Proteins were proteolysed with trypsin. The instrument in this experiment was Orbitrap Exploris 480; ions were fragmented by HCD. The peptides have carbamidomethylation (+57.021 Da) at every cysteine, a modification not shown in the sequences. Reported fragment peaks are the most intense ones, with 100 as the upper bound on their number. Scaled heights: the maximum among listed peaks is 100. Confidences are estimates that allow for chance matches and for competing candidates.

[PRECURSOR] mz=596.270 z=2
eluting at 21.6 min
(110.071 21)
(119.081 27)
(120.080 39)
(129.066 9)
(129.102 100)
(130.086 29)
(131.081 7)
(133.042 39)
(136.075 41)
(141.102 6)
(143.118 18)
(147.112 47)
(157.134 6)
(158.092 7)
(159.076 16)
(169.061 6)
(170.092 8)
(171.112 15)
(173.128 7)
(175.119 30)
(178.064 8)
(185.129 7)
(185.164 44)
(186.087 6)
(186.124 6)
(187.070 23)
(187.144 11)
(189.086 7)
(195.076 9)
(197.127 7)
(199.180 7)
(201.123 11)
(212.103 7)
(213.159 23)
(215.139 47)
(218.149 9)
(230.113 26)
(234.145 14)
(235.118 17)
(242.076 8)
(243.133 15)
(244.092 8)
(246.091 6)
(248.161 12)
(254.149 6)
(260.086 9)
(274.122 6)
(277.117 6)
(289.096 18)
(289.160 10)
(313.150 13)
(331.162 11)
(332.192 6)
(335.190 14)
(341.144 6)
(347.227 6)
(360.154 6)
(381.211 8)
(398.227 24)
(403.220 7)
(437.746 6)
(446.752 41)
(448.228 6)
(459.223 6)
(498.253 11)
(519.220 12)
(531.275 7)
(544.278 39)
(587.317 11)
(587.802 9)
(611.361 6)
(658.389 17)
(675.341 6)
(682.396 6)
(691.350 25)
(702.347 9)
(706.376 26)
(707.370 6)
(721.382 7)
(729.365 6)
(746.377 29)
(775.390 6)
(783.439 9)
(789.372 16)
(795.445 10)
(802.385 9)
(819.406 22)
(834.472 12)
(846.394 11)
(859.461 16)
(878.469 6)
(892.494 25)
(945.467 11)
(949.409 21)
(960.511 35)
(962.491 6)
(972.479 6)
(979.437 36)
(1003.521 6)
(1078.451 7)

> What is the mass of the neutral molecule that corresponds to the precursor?
In daltons, 1190.525, from (m/z − 1.00728) × 2.

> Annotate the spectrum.
147.112 [y1 +K], 234.145 [y2 +S], 335.190 [y3 +T], 498.253 [y4 +Y], 702.347 [y6 +GF], 789.372 [y7 +S], 949.409 [y8 +C], 1078.451 [y9 +E], 243.133 [b2 +LE], 129.102 [y1-H2O], 130.086 [y1-NH3], 215.139 [a2], 120.080 [imm. F], 133.042 [imm. C(cam)], 136.075 [imm. Y]

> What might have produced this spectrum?
LECSGFYTSK (prob. 0.99)

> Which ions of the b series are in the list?
b2.

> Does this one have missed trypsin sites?
Missed cleavages: none.

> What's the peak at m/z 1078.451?
The signal at m/z 1078.451 corresponds to y9, namely the last 9 residues (ECSGFYTSK), charge 1+.